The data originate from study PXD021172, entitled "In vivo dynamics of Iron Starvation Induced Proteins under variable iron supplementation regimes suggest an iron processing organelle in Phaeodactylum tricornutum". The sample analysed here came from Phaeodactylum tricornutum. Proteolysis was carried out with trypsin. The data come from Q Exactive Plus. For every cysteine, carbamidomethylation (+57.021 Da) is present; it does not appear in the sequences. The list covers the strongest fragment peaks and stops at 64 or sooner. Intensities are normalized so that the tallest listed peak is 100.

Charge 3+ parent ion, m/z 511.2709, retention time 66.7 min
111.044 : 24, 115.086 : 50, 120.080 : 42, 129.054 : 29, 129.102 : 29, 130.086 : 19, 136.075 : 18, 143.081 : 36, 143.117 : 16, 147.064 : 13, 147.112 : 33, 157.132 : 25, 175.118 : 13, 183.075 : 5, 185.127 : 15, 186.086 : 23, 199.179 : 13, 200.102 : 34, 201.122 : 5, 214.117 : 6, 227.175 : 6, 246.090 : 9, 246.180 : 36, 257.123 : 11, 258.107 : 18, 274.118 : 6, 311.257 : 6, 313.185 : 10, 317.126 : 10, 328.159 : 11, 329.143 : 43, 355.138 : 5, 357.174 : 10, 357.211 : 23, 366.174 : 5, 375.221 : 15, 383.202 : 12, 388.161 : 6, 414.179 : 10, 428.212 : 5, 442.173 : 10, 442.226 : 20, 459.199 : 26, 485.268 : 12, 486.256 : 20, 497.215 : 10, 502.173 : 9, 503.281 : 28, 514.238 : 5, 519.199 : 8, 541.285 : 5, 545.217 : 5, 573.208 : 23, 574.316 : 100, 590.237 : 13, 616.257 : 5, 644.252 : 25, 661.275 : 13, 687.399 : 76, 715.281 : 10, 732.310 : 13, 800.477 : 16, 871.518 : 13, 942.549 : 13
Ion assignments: 147.112 = y1, 246.180 = y2, 375.221 = y3, 503.281 = y4, 574.316 = y5, 687.399 = y6, 800.477 = y7, 871.518 = y8, 942.549 = y9, 143.081 = b2, 214.117 = b3, 328.159 = b4, 459.199 = b5, 590.237 = b6, 661.275 = b7, 732.310 = b8, 129.102 = y1-18, 130.086 = y1-17, 357.211 = y3-18, 485.268 = y4-18, 486.256 = y4-17, 442.173 = b5-17, 573.208 = b6-17, 644.252 = b7-17, 715.281 = b8-17, 115.086 = a2, 157.132 = internal-AL-28, 185.127 = internal-AL, 186.086 = internal-AN, 199.179 = internal-LL-28, 200.102 = internal-AQ, 227.175 = internal-LL, 246.090 = internal-NM, 257.123 = internal-AAN, 258.107 = internal-QE, 274.118 = internal-MAA, 313.185 = internal-LAQ, 317.126 = internal-ANM, 329.143 = internal-AQE, 357.174 = internal-QEV, 388.161 = internal-AANM, 428.212 = internal-AQEV, 442.226 = internal-LAQE
Leading candidate: AAANMMAALLAQEVK
Match probability: 0.99
Lower-ranked matches: none close
Formula: C65H114N18O20S2; Explained intensity: 79%; Backbone bonds with an ion: 13 of 14; From protein: Short-chain dehydrogenase (PTTT1_LOCUS43901, A0A8J9SCX4); Protein's organism: Phaeodactylum tricornutum; Observed mass: 1530.791 Da